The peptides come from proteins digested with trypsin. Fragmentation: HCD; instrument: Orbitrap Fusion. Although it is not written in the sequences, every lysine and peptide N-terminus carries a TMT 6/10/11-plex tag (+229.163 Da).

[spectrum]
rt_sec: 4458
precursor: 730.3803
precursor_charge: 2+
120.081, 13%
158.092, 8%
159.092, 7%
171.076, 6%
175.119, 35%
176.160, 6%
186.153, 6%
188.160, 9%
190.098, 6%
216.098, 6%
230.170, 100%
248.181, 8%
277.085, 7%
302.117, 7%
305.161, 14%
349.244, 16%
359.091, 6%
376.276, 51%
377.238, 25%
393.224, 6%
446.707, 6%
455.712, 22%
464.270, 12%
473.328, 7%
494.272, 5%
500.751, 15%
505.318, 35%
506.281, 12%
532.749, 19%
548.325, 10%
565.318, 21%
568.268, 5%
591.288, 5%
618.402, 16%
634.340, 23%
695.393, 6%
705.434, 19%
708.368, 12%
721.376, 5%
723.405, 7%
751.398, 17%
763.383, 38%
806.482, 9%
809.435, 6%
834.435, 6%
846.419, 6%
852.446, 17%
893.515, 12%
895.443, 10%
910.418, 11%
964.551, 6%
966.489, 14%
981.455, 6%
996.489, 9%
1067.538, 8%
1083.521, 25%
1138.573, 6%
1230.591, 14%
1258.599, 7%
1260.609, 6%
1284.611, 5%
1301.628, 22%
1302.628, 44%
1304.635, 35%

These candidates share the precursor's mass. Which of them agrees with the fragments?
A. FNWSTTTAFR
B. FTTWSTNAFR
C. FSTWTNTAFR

C, that is, FSTWTNTAFR. The number of matched b and y ions is 8 for A, 7 for B and 14 for C.

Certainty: 99%
Identified fragments:
whole tag 230.170
y1 175.119
y9 1083.521
b1 377.238
b3 565.318
b5 852.446
b4 751.398
a1 349.244
b6 966.489
y2-NH3 305.161
immonium F 120.081
b2 464.270
y7 895.443
y8 996.489
b7 1067.538
y1-NH3 158.092
immonium W 159.092
a4 723.405
b5-H2O 834.435
b8 1138.573
y3 393.224
p-H2O++ 721.376
y5-NH3 591.288
y4 494.272